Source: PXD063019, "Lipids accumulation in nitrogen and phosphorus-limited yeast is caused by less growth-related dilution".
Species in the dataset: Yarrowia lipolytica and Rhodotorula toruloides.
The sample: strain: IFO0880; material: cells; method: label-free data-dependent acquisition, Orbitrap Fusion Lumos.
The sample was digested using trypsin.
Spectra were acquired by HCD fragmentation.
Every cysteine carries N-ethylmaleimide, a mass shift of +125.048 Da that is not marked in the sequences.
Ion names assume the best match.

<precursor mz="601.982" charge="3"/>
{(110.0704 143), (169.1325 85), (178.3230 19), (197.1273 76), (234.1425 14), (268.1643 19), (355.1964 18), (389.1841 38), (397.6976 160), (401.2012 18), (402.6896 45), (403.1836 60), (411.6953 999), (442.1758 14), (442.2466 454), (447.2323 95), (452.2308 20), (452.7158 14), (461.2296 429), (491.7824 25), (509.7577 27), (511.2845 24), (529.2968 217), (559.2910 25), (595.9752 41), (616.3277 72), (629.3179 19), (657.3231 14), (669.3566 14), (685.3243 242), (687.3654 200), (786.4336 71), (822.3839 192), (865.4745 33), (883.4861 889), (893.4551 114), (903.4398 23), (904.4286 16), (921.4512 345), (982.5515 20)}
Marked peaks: 234.1425 is y2 | 529.2968 is y5 | 616.3277 is y6 | 687.3654 is y7 | 786.4336 is y8 | 883.4861 is y9 | 442.2466 is y9^2+ | 982.5515 is y10 | 491.7824 is y10^2+ | 685.3243 is b6 | 822.3839 is b7 | 411.6953 is b7^2+ | 921.4512 is b8 | 461.2296 is b8^2+ | 509.7577 is b9^2+ | 559.2910 is b10^2+ | 511.2845 is y5-H2O | 669.3566 is y7-H2O | 865.4745 is y9-H2O | 402.6896 is b7-H2O^2+ | 403.1836 is b7-NH3^2+ | 903.4398 is b8-H2O | 904.4286 is b8-NH3 | 452.7158 is b8-NH3^2+ | 629.3179 is b12-H2O^2+ | 893.4551 is a8 | 595.9752 is prec-H2O^3+ | 169.1325 is VP-CO internal | 197.1273 is VP internal | 268.1643 is PVA internal | 355.1964 is PVAS internal | 110.0704 is H immonium
Candidate: QRPSSEHVPVASPPTSK
Chance of being right: 0.99
Explained intensity: 93%
Bond coverage: 8 of 16
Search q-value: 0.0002
Measured neutral mass: 1802.924 Da